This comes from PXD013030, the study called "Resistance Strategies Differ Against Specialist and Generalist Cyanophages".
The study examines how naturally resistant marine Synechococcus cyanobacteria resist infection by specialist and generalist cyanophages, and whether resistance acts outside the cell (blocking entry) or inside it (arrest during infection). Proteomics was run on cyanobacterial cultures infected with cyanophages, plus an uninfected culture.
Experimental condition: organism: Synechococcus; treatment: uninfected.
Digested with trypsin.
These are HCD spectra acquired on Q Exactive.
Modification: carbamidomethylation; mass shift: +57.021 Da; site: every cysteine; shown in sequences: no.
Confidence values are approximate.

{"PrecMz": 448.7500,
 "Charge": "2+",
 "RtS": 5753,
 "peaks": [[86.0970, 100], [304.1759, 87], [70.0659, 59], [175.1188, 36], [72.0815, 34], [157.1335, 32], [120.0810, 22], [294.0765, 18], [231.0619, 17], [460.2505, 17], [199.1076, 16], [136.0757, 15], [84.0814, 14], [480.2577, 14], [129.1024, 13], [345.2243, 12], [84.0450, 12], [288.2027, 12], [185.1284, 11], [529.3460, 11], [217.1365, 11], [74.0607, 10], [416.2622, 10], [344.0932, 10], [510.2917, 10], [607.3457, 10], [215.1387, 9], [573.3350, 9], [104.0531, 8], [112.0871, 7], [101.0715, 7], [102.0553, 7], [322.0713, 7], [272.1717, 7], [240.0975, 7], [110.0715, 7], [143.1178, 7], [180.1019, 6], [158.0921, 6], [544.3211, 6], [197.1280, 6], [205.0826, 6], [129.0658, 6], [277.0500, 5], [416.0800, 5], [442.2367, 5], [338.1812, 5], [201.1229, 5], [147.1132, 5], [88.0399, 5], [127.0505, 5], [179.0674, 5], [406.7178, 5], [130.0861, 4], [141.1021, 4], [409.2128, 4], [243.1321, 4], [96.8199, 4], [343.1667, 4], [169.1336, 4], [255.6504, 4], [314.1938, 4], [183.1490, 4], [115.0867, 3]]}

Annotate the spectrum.
* 175.1188 = y_1
* 288.2027 = y_2
* 416.2622 = y_3
* 544.3211 = y_4
* 240.0975 = b_2
* 158.0921 = y_1-NH3
* 84.0450 = a_1
* 86.0970 = immonium L/I
* 101.0715 = immonium Q
* 112.0871 = immonium R-NH3

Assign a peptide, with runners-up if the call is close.
[-17.0265]-QQLQQLR
Confidence: 0.98

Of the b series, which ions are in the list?
b2.

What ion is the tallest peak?
m/z 86.0970 is immonium L/I: the immonium ion of leucine or isoleucine.

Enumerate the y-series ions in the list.
y1, y2, y3 and y4.